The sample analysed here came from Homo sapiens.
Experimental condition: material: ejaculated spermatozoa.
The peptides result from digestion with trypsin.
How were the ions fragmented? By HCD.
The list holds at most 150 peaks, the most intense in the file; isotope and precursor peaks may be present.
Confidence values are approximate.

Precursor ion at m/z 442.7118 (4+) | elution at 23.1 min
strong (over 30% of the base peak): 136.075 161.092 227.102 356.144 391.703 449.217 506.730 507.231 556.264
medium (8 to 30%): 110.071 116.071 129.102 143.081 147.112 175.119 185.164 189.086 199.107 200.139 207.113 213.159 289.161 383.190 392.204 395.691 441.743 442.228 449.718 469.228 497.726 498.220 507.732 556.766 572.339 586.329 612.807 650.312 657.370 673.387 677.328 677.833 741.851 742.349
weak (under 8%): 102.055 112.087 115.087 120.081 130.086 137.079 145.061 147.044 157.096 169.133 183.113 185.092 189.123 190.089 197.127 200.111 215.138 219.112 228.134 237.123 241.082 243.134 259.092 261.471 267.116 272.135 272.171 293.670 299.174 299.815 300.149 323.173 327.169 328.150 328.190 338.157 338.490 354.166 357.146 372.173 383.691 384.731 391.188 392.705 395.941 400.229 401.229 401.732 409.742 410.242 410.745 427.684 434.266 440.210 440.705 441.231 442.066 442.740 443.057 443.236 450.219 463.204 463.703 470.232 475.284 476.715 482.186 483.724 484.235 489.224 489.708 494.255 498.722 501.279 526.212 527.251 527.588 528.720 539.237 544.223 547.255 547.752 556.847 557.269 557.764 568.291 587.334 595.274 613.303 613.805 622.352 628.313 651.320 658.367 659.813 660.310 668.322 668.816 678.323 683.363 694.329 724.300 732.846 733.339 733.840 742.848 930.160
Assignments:
ion	m/z
y(1)	175.119
y(2)	289.161
y(5)++	323.173
y(6)++	391.703
y(6)+++	261.471
y(7)++	449.217
y(7)+++	299.815
y(8)++	506.730
y(8)+++	338.157
y(9)++	556.264
y(10)++	612.807
y(11)++	677.328
y(12)++	741.851
y(13)+++	527.251
y(13)++++	395.691
b(2)	189.086
b(5)	544.223
y(2)-NH3	272.135
y(5)-NH3	628.313
y(6)-NH3++	383.190
y(7)-H2O++	440.210
y(7)-NH3++	440.705
y(8)-H2O++	497.726
y(8)-NH3++	498.220
y(9)-H2O++	547.255
y(9)-NH3++	547.752
y(11)-H2O++	668.322
y(12)-H2O++	732.846
b(5)-H2O	526.212
a(2)	161.092
int SP-CO	157.096
int SP	185.092
int LV-CO	185.164
int PE-CO	199.107
int LV	213.159
int EL-CO	215.138
int PE	227.102
int EE-H2O	241.082
int EL	243.134
int EE	259.092
int EEL-H2O	354.166
int PEE	356.144
int EEL	372.173
int PEEL	469.228
immonium E	102.055
immonium H	110.071
immonium R-NH3	112.087
b(2) iso1	190.089
int PE-CO iso1	200.111
y(7)+++ iso1	300.149
y(8)+++ iso1	338.490
int PEE iso1	357.146
y(6)-NH3++ iso1	383.691
y(6)++ iso1	392.204
y(6)++ iso2	392.705
y(13)++++ iso1	395.941
y(7)++ iso1	449.718
y(7)++ iso2	450.219
int PEEL iso1	470.232
y(8)-NH3++ iso1	498.722
y(8)++ iso1	507.231
y(8)++ iso2	507.732
y(13)+++ iso1	527.588
y(9)++ iso1	556.766
y(9)++ iso2	557.269
y(10)++ iso1	613.303
y(10)++ iso2	613.805
y(11)++ iso1	677.833
y(12)++ iso1	742.349
y(12)++ iso2	742.848
Rank 1: TSPEELVN(+0.98)DHARENR
Certainty: 0.99
Not ruled out: none in contention
Elemental formula: C71H114N24O29; Calculated monoisotopic mass: 1766.8184 Da; Precursor error: -0.1 ppm; Share of listed intensity explained: 69%; Bonds covered: 11 of 14; Organism: Homo sapiens; Precursor neutral mass: 1766.818 Da